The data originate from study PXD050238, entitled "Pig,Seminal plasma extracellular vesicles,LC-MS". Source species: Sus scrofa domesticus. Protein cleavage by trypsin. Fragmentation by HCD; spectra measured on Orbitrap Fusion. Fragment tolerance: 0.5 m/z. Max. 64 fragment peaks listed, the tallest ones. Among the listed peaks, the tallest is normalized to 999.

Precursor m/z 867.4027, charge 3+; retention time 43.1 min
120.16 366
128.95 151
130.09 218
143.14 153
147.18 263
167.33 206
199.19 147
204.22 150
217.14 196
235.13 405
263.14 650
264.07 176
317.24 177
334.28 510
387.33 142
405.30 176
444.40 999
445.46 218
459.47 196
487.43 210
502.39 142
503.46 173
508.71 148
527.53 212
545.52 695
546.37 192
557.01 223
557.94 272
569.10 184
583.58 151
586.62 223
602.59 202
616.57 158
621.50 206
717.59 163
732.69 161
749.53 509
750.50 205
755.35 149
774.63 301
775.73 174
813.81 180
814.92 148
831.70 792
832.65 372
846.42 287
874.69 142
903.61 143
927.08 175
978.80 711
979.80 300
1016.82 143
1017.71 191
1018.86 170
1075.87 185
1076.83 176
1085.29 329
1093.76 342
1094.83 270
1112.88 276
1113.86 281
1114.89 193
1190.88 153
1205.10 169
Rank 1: FDAVC[+57.0215]RPGNFSQQDFGGGDTPSLK - 0.99
Formula: C112H166N32O38S
Mass error: +3.9 ppm
Backbone bonds with an ion: 14 of 23
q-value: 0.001
Neutral mass: 2599.186 Da
Order taken from the database: F1-D2, V4-R6, F10-Q13, G18-D19, P21-L23
Annotation: y1+ at 147.18, y4+ at 444.40, y5+ at 545.52, y7+ at 717.59, y8+ at 774.63, y9+ at 831.70, y10+ at 978.80, y11+ at 1093.76, b2+ at 263.14, b3+ at 334.28, b6+ at 749.53, b7+ at 846.42, b8+ at 903.61, b9+ at 1017.71, y5-H2O+ at 527.53, a2+ at 235.13, imm F at 120.16, y4+ isotope at 445.46, y5+ isotope at 546.37, b6+ isotope at 750.50, y8+ isotope at 775.73, y9+ isotope at 832.65, y10+ isotope at 979.80, y11+ isotope at 1094.83